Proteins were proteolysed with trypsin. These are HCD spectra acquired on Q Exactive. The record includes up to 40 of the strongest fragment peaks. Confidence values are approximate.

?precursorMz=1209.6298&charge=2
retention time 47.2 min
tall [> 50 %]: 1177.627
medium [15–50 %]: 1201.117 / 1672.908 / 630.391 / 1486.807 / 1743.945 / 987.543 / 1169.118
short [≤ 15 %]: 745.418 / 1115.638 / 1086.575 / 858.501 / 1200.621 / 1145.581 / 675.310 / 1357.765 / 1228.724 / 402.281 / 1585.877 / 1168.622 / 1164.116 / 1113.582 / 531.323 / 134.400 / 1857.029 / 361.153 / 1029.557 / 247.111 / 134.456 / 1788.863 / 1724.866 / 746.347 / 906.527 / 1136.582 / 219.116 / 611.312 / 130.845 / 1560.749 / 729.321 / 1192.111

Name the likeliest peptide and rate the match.
* M[+15.9949]VNSNLASVEELKEIDVEVRK | 99%

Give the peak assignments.
402.281	y3+
531.323	y4+
630.391	y5+
745.418	y6+
858.501	y7+
987.543	y8+
1115.638	y9+
1228.724	y10+
1357.765	y11+
1486.807	y12+
1585.877	y13+
1672.908	y14+
1743.945	y15+
1857.029	y16+
1029.557	y18++
1086.575	y19++
247.111	b2+
361.153	b3+
675.310	b6+
746.347	b7+
1560.749	b14+
1788.863	b16+
1136.582	b20++
611.312	b6-CH4SO+
729.321	b7-NH3+
1724.866	b16-CH4SO+
219.116	a2+
1177.627	p-CH4SO++
1200.621	p-H2O++
1201.117	p-NH3++